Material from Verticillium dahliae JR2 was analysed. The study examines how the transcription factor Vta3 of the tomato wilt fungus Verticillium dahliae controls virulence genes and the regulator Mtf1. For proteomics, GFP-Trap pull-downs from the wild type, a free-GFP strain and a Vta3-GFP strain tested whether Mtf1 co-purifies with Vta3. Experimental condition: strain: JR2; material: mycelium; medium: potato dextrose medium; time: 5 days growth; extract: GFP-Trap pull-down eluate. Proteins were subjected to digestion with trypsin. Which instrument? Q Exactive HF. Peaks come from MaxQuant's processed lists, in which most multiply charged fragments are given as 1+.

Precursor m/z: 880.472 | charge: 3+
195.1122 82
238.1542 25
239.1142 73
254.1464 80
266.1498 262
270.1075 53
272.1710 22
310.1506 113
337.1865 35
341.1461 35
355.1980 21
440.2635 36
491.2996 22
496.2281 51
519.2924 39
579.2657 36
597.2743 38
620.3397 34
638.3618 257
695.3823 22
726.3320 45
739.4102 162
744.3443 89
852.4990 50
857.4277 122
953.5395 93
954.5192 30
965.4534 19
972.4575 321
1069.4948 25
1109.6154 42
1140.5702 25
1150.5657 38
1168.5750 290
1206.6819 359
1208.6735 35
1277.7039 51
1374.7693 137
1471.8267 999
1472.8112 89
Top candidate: THAWTFLDPVPPAPGVTLTPTPAPR
ID confidence: very strong, 99%
Not ruled out: -
Modifications: none
Calculated monoisotopic mass: 2638.3908 Da
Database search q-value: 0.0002
Species: Verticillium dahliae
Neutral mass: 2638.394 Da
Peak identities: 195.1122 is internal PP, 239.1142 is b2, 266.1498 is internal PPA, 272.1710 is y2, 310.1506 is b3, 355.1980 is internal PGVT, 440.2635 is y4, 496.2281 is b4, 519.2924 is internal PPAPGV, 579.2657 is b5-H2O, 597.2743 is b5, 638.3618 is y6, 726.3320 is b6-H2O, 739.4102 is y7, 744.3443 is b6, 852.4990 is y8, 857.4277 is b7, 953.5395 is y9, 972.4575 is b8, 1069.4948 is b9, 1109.6154 is y11, 1150.5657 is b10-H2O, 1168.5750 is b10, 1206.6819 is y12, 1277.7039 is y13, 1374.7693 is y14, 1471.8267 is y15